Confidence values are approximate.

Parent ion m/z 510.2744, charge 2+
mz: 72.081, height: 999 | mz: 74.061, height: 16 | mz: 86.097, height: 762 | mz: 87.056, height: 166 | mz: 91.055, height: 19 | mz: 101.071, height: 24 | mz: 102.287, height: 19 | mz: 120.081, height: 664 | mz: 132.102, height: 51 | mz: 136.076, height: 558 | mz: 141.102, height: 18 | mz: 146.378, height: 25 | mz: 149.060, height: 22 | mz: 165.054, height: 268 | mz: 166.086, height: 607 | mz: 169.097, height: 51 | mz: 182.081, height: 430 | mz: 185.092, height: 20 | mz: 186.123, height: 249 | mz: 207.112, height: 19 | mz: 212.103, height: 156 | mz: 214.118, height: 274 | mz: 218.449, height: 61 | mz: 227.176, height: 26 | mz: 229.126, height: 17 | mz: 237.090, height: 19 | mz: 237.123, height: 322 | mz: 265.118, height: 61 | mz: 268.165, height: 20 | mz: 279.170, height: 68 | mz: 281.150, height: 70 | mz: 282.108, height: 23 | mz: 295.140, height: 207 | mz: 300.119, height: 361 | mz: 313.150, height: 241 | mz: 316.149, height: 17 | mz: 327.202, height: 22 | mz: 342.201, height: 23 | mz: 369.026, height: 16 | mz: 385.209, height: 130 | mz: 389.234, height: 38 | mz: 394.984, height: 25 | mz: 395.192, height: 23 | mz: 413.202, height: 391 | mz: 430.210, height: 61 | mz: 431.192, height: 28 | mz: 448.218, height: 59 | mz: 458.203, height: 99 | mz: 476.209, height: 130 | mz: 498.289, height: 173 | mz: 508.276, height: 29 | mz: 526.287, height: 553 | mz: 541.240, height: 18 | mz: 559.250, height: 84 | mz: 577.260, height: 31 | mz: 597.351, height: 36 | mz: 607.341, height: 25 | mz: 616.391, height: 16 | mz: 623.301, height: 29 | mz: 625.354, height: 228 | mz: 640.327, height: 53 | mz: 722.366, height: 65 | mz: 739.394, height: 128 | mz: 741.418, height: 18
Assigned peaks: imm(V) (72.081), imm(L/I) (86.097), imm(N) (87.056), imm(Y) (136.076), y1 (182.081), b2 (185.092), int(VN-CO) (186.123), int(VN) (214.118), int(LL) (227.176), y2 (281.150), b3-H2O (282.108), b3 (300.119), int(SDL) (316.149), int(LVN) (327.202), int(DLL) (342.201), a4 (385.209), y3 (395.192), b4 (413.202), a5 (498.289), b5-H2O (508.276), b5 (526.287), y5 (607.341), b6 (625.354), b7-NH3 (722.366), b7 (739.394)
Candidate: PSDLLVNVY
ID confidence: high, 99%
Mods: none
Calculated monoisotopic mass: 1018.5335 Da
Error: +0.7 ppm
Intensity explained: 61%
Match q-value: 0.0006
Neutral mass: 1018.534 Da
Order not fixed by the main ion series: P1-S2

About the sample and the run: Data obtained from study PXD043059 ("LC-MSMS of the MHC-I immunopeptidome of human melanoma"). The sample is from Homo sapiens. Sample conditions: extract: MHC class I immunoprecipitated peptides. The workflow contained no protease digestion step. Recorded on orbitrap.